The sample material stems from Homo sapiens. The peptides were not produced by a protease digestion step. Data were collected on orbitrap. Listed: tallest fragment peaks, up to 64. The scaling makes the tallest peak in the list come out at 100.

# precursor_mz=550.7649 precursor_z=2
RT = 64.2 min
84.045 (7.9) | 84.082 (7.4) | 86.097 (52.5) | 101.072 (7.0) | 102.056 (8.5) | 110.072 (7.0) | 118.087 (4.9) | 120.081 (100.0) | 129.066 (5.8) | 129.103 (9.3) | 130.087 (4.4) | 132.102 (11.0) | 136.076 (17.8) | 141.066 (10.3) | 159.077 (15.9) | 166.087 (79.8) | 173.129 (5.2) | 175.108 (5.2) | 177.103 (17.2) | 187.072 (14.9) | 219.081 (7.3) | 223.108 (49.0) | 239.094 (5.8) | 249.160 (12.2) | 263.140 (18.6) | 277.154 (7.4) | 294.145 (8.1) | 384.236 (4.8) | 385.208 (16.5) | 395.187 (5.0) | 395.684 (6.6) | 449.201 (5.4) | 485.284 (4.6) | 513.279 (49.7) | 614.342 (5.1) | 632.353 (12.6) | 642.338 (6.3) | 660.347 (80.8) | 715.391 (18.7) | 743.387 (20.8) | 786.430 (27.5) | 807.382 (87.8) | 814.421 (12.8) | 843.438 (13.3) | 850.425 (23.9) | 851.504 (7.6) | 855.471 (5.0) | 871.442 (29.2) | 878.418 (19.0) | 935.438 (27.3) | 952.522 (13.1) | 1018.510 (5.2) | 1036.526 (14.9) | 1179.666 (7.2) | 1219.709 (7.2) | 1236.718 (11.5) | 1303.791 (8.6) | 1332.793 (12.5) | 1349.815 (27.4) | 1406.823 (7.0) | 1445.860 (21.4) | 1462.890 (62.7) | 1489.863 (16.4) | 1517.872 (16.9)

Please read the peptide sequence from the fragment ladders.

Neutral precursor mass: 1099.515 Da, from m/z 550.7649 at charge 2+.

y ions: C-terminus first, starting mass water plus a proton (19.018):
y1 166.087: +147.069 = F
y2 223.108: +57.021 = G
y3 294.145: +71.037 = A
Last y ion to whole peptide (MH+): 806.38 = a stretch of undetermined residues

b ions: N-terminus first, starting mass one proton (1.007):
b? 384.236: +383.229 = a stretch of undetermined residues
b? 513.279: +129.043 = E
b? 660.347: +147.068 = F
b? 807.382: +147.035 = M(+15.99)
b? 878.418: +71.036 = A
b? 935.438: +57.020 = G
The whole peptide (MH+ - H2O) lies 147.07 above the last b ion, matching F

Reading, N- to C-terminus: {383.229}EFM[Oxidation]AGF (unresolved stretches are given as masses).

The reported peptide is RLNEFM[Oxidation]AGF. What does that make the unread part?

The gap of 383.229 is RLN, calculated 383.228.
Peptide mass: 1099.512 Da (calculated).

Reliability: near certain
Fragment annotation: y1 at 166.087, y2 at 223.108, y3 at 294.145, b3 at 384.236, b4 at 513.279, b5 at 660.347, b6 at 807.382, b7 at 878.418, b8 at 935.438, b5-H2O at 642.338, b6-CH4SO at 743.387, b6-H2O^2+ at 395.187, b6-NH3^2+ at 395.684, b7-CH4SO at 814.421, b8-CH4SO at 871.442, a4 at 485.284, a5 at 632.353, a7 at 850.425, int AG-CO at 101.072, int AG at 129.066, int M[Oxidation]A at 219.081, imm E-H2O at 84.045, imm L/I at 86.097, imm E at 102.056, imm F at 120.081